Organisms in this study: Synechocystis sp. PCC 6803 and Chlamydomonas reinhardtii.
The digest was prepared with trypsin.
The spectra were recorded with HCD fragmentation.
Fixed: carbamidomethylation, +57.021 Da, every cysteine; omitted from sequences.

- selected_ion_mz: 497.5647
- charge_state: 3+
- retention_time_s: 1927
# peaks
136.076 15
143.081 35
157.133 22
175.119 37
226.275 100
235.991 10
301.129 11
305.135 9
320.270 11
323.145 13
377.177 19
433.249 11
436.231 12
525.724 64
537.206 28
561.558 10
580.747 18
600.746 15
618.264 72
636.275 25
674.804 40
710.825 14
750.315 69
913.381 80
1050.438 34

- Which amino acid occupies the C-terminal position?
  Arginine [R].

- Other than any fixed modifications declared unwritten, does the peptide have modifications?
  Nope.

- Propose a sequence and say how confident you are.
  AAIGQHYNVCSDR 99%

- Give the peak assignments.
  175.119 is y1 +R, 377.177 is y3 +SD, 537.206 is y4 +C, 636.275 is y5 +V, 750.315 is y6 +N, 913.381 is y7 +Y, 1050.438 is y8 +H, 525.724 is y8^2, 618.264 is y10^2 +GQ, 674.804 is y11^2 +I, 143.081 is b2 +AA, 580.747 is y9-H2O^2, 301.129 is int(HY), 323.145 is int(GQH), 436.231 is int(IGQH), 136.076 is imm(Y)

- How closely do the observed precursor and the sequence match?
  Calculation gives m/z 497.5650, hence an error of -0.6 ppm.